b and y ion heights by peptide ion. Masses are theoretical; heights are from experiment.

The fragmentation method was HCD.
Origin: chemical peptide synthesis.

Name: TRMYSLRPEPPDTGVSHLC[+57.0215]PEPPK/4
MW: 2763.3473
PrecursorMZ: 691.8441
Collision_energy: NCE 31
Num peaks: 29
147.113 121 y(1)
171.113 42 y(3)^2+
244.166 358 y(2)
341.218 999 y(3)
454.742 107 b(7)^2+
489.247 98 y(8)^2+
532.763 123 y(9)^2+
544.268 65 y(15)^3+
567.314 135 y(5)
567.790 246 b(9)^2+
616.316 54 b(10)^2+
642.316 291 b(17)^3+
661.332 112 y(12)^2+
680.011 200 b(18)^3+
722.356 275 b(12)^2+
727.344 245 y(6)
733.354 503 b(19)^3+
752.376 39 b(6)
772.880 42 b(13)^2+
801.391 267 b(14)^2+
808.719 672 b(21)^3+
815.898 105 y(15)^2+
840.428 204 y(7)
841.070 112 b(22)^3+
850.925 131 b(15)^2+
894.441 281 b(16)^2+
962.970 108 b(17)^2+
977.487 61 y(8)
1019.512 101 b(18)^2+

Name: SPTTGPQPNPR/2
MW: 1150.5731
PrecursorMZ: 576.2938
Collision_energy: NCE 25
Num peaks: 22
175.119 12 y(1)
185.092 240 b(2)
272.172 162 y(2)
286.140 157 b(3)
354.693 122 y(6)^2+
383.204 145 y(7)^2+
386.215 24 y(3)
387.187 239 b(4)
433.728 117 y(8)^2+
444.209 335 b(5)
483.267 533 y(4)
484.251 387 y(9)^2+
532.778 521 y(10)^2+
541.262 21 b(6)
611.326 41 y(5)
669.320 209 b(7)
708.379 895 y(6)
765.400 999 y(7)
866.448 535 y(8)
880.416 82 b(9)
967.496 344 y(9)
977.469 11 b(10)

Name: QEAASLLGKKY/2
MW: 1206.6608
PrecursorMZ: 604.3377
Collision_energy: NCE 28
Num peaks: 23
182.081 304 y(1)
258.108 620 b(2)
310.176 828 y(2)
329.146 280 b(3)
361.234 25 y(6)^2+
400.183 117 b(4)
404.750 129 y(7)^2+
438.271 127 y(3)
440.269 149 y(8)^2+
475.787 283 y(9)^2+
487.215 39 b(5)
495.293 748 y(4)
513.801 330 b(10)^2+
540.308 86 y(10)^2+
600.299 70 b(6)
608.377 601 y(5)
713.383 52 b(7)
721.461 304 y(6)
808.493 669 y(7)
879.530 401 y(8)
898.499 78 b(9)
950.567 999 y(9)
1079.609 124 y(10)

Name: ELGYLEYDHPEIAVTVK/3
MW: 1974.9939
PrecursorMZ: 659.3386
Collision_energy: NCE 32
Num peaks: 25
147.113 405 y(1)
243.134 380 b(2)
246.181 185 y(2)
300.155 122 b(3)
347.229 234 y(3)
428.761 51 y(8)^2+
446.297 86 y(4)
463.219 61 b(4)
497.290 246 y(9)^2+
517.334 90 y(5)
554.803 69 y(10)^2+
630.419 77 y(6)
636.335 397 y(11)^2+
700.856 647 y(12)^2+
757.398 999 y(13)^2+
759.461 45 y(7)
838.930 139 y(14)^2+
856.514 907 y(8)
867.441 619 y(15)^2+
993.573 119 y(9)
1108.600 142 y(10)
1120.495 31 b(9)
1217.547 56 b(10)
1271.663 102 y(11)
1400.706 38 y(12)

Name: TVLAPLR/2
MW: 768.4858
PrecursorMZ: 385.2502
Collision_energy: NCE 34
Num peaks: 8
175.119 192 y(1)
201.123 236 b(2)
288.203 17 y(2)
314.207 28 b(3)
385.256 310 y(3)
456.293 263 y(4)
569.377 999 y(5)
668.445 27 y(6)

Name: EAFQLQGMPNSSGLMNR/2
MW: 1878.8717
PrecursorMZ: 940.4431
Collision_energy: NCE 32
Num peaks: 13
175.119 75 y(1)
201.087 76 b(2)
289.162 62 y(2)
476.214 43 b(4)
589.298 61 b(5)
677.340 58 y(6)
764.372 71 y(7)
878.415 53 y(8)
975.468 999 y(9)
1106.508 137 y(10)
1163.530 554 y(11)
1291.588 320 y(12)
1404.672 160 y(13)

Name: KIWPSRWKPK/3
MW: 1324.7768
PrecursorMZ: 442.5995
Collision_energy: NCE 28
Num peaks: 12
147.113 85 y(1)
242.186 41 b(2)
244.166 297 y(2)
372.261 8 y(3)
428.266 28 b(3)
449.767 409 y(7)^2+
542.806 999 y(8)^2+
590.343 121 b(9)^2+
599.348 618 y(9)^2+
801.473 33 y(6)
898.526 380 y(7)
954.531 146 b(7)

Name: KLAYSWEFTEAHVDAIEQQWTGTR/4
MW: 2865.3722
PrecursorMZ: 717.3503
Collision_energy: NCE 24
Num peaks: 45
175.119 52 y(1)
242.186 17 b(2)
276.167 23 y(2)
310.661 86 y(5)^2+
313.223 15 b(3)
333.188 361 y(3)
374.690 67 y(6)^2+
434.236 816 y(4)
438.720 88 y(7)^2+
439.724 31 b(7)^2+
476.287 19 b(4)
513.258 14 b(8)^2+
563.319 21 b(5)
563.782 13 b(9)^2+
614.631 10 y(16)^3+
620.315 999 y(5)
621.309 351 b(16)^3+
663.822 14 b(11)^2+
664.323 48 b(17)^3+
702.349 21 y(12)^2+
707.009 12 b(18)^3+
732.351 85 b(12)^2+
748.374 397 y(6)
749.695 67 b(19)^3+
781.886 61 b(13)^2+
806.397 31 y(14)^2+
811.722 38 b(20)^3+
839.399 130 b(14)^2+
845.404 33 b(21)^3+
864.412 17 b(22)^3+
874.918 865 b(15)^2+
876.432 311 y(7)
878.441 77 b(7)
913.433 36 y(23)^3+
921.442 22 y(16)^2+
931.460 783 b(16)^2+
994.977 19 y(17)^2+
995.981 555 b(17)^2+
1005.475 74 y(8)
1025.509 16 b(8)
1059.498 19 y(18)^2+
1060.010 169 b(18)^2+
1124.039 217 b(19)^2+
1126.557 16 b(9)
1326.636 12 b(11)